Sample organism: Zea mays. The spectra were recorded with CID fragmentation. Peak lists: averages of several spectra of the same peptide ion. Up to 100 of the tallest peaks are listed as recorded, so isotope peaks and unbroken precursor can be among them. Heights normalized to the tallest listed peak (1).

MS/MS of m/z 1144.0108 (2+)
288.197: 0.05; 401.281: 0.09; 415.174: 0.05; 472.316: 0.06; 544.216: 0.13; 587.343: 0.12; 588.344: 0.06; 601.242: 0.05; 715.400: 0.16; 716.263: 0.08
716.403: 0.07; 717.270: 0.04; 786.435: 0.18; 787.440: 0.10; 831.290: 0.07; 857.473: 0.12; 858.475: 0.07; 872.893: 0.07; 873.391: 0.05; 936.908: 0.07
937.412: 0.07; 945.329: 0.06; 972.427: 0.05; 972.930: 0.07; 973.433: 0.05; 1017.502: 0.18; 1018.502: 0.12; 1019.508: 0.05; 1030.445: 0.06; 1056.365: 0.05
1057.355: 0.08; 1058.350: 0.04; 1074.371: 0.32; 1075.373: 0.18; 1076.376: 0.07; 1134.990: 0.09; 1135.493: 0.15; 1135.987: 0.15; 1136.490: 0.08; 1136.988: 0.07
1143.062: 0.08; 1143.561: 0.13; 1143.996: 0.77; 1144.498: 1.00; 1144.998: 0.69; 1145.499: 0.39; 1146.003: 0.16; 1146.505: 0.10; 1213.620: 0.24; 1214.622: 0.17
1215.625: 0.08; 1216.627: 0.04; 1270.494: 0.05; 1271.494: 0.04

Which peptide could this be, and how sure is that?
DLDAEGDDNEPVC(cam)AAQDALLR (0.99)

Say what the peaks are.
1144.50 [prec++ iso1], 1144.00 [prec++], 1145.00 [prec++ iso2], 1145.50 [prec++ iso3], 1074.37 [b10+], 1213.62 [y11+], 1017.50 [y9+], 1075.37 [b10+ iso1], 786.44 [y7+], 1214.62 [y11+ iso1], 715.40 [y6+], 1135.49 [prec-H2O++ iso1], 1135.99 [prec-H2O++ iso2], 544.22 [b5+], 857.47 [y8+], 1018.50 [y9+ iso1], 587.34 [y5+], 787.44 [y7+ iso1], 401.28 [y3+], 1134.99 [prec-H2O++], 1136.49 [prec-H2O++ iso3], 1215.63 [y11+ iso2], 716.26 [b7+], 831.29 [b8+], 937.41 [y17++ iso1], 972.93 [y18++ iso1], 716.40 [y6+ iso1], 936.91 [y17++], 1076.38 [b10+ iso2], 858.48 [y8+ iso1], 472.32 [y4+], 945.33 [b9+], 588.34 [y5+ iso1], 972.43 [y18++], 1056.37 [b10-H2O+], 288.20 [y2+], 973.43 [y18++ iso2], 1019.51 [y9+ iso2], 601.24 [b6+], 1270.49 [b12+], 415.17 [b4+], 1271.49 [b12+ iso1], 1216.63 [y11+ iso3], 717.27 [b7+ iso1]

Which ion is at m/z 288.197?
m/z 288.197 is labelled y2+, which refers to the last 2 residues (LR), charge 1+.